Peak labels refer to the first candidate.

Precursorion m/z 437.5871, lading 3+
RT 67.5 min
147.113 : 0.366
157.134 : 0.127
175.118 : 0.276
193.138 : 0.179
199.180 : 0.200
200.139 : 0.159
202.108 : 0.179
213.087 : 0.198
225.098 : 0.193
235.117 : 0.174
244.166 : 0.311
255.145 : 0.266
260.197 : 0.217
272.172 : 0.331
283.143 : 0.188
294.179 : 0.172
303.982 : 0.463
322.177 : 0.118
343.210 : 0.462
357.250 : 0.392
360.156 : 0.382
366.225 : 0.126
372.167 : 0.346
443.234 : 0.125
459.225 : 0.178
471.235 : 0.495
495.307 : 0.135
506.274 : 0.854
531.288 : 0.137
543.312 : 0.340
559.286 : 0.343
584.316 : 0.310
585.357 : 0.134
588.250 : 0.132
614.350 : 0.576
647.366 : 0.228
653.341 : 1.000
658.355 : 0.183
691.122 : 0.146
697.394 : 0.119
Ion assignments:
y6 614.350
b4 471.235
y3 357.250
y1 147.113
b3 372.167
y5 543.312
b5 584.316
y2 260.197
b2 225.098
Sequence: SHFVLIAGEPLK
Match confidence: 0.99
Elemental formula: C62H99N15O16
Calculated monoisotopic mass: 1309.7394 Da
Share of listed intensity explained: 29%
Backbone bonds with an ion: 9 of 11
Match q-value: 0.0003
Observed mass: 1309.739 Da
Residues the ladder does not order: S1-H2, G8-E9

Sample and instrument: Source organism: Bos taurus. Recorded for this sample: material: testes parenchyma. Digestion: trypsin. Fragmentation: HCD; instrument: Q Exactive.